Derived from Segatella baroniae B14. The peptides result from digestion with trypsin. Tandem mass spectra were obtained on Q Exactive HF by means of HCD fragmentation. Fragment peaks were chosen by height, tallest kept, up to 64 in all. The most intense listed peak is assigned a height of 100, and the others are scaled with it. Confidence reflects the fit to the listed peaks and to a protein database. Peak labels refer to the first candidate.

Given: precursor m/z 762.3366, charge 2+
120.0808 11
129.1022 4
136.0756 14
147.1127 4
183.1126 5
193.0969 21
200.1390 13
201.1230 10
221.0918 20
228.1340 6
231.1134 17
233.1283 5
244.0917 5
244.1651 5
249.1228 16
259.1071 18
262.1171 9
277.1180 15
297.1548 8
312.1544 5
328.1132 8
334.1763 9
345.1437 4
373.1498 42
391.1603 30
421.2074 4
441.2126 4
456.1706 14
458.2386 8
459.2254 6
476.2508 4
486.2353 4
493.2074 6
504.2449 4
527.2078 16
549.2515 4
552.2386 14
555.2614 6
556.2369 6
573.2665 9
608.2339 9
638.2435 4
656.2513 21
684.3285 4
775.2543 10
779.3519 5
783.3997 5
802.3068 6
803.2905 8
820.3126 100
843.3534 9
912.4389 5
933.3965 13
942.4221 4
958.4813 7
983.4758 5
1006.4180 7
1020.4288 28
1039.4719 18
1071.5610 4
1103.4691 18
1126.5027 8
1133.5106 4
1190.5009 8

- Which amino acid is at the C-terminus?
  The residue is lysine (K).

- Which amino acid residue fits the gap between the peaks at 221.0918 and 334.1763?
  Gap 113.0845: leucine or isoleucine (L/I), residue mass 113.0841.

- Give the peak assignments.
  147.1127: y(1) +K
549.2515: y(5)
843.3534: y(7) +FM[Oxidation]
1006.4180: y(8) +Y
1103.4691: y(9) +P
552.2386: y(9)^2
1190.5009: y(10) +S
221.0918: b(2) +GY
334.1763: b(3) +L
421.2074: b(4) +S
129.1022: y(1)-H2O
779.3519: y(7)-CH4SO
942.4221: y(8)-CH4SO
1039.4719: y(9)-CH4SO
1126.5027: y(10)-CH4SO
193.0969: a(2)
120.0808: Imm-F
136.0756: Imm-Y

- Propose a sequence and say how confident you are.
  GYLSPYFM[Oxidation]TDADK
Estimated confidence: 0.99
Another precursor seems to contribute: DQQVRPSFITEAEVEAEAHK [z=3] - b(2) 244.0917, y(6) 684.3285, y(7) 783.3997, y(8) 912.4389, y(9) 983.4758, b(9) 1071.5610